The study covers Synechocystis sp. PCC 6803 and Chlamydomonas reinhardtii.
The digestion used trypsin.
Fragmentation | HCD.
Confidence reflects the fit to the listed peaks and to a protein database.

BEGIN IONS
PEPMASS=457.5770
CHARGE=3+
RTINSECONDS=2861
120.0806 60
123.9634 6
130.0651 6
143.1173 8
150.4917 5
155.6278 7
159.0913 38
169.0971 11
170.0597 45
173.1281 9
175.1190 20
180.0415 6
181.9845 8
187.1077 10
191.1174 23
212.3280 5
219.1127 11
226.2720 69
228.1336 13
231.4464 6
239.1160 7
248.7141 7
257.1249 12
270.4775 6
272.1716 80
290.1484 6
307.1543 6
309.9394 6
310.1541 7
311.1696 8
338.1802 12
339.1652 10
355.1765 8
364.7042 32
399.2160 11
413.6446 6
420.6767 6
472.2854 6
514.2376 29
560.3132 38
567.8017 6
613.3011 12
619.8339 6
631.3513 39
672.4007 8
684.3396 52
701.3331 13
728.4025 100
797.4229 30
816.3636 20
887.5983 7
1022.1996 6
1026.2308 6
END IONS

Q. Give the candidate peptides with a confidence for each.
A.
#1 AFQGAVIAVSHDR - 99%

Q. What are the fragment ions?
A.
120.08	Imm-F
175.12	y1
191.12	a2
219.11	b2
228.13	int GAV
257.12	int QGA
290.15	y2
307.15	y5++
399.22	y7++
514.24	y4
567.80	y11-H2O++
613.30	y5
684.34	y6
797.42	y7

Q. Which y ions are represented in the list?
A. y1, y2, y4, y5, y6 and y7.

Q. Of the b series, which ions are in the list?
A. b2.

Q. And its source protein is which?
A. ABC transporter domain-containing protein (CHLRE_08g372250v5, A0A2K3DH98, Chlamydomonas reinhardtii), residues 608 to 620.

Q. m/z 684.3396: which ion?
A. Ion: y6. m/z: 684.3396. Corresponds to the last 6 residues (AVSHDR), charge 1+.